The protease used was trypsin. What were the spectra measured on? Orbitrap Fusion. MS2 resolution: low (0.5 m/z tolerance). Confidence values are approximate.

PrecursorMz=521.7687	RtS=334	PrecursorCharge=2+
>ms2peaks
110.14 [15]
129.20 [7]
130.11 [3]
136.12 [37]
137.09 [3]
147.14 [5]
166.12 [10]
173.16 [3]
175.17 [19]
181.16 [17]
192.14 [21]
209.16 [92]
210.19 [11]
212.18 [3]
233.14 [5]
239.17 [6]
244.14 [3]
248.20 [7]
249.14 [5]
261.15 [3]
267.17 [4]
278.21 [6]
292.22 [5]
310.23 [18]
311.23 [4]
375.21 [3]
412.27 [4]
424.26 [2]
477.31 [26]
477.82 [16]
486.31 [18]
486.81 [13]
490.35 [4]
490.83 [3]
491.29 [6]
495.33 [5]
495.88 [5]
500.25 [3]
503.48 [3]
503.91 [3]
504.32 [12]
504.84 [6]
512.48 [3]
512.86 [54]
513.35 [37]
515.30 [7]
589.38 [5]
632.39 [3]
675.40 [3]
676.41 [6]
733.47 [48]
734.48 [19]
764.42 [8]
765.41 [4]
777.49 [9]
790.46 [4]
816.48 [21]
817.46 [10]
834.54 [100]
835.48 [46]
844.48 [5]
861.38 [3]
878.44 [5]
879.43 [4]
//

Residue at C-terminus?
R, arginine.

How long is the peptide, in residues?
Length: 10 residues.

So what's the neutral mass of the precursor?
The m/z less the proton mass (1.00728), all multiplied by 2, is 1041.523 Da.

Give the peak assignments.
m/z 834.54: y8
m/z 209.16: b2
m/z 512.86: precursor-H2O 2+
m/z 733.47: y7
m/z 835.48: y8 M+1
m/z 477.31: y9-H2O 2+
m/z 816.48: y8-H2O
m/z 192.14: b2-NH3
m/z 175.17: y1
m/z 734.48: y7 M+1
m/z 310.23: b3
m/z 486.31: y9 2+
m/z 181.16: a2
m/z 110.14: H immonium
m/z 676.41: y6
m/z 292.22: b3-H2O
m/z 589.38: y5
m/z 490.35: y4

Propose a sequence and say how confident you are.
AHTGSVSLDR (0.99)

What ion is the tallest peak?
m/z 834.54 is y8: the last 8 residues (TGSVSLDR), charge 1+.

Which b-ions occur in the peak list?
b2 and b3.

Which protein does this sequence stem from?
Uncharacterized protein (Nmar_1201, A9A5U2), residues 985 to 994.